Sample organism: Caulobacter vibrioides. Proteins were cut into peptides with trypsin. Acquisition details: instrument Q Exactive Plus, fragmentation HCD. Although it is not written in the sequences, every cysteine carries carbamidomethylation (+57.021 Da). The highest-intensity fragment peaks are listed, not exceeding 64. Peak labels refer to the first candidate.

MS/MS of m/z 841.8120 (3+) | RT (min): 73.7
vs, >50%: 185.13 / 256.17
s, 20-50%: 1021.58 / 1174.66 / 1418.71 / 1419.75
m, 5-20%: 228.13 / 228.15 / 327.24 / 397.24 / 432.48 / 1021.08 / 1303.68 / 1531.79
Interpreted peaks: 185.13 b2 | 256.17 b3 | 397.24 internal PSVL | 1021.08 y19²⁺ | 1021.58 y19²⁺ isotope | 1174.66 y11 | 1303.68 y12 | 1418.71 y13 | 1531.79 y14
Potential peptides:
1. ALAVQPSVLLLDEPFGALDATVRK (prob. 0.90)
Modifications: none
Formula: C115H191N29O34
Calculated mass: 2522.4108 Da
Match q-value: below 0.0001
Order not shown by the fragments: A1-L2, V4-Q5, P6-L10, P14-K24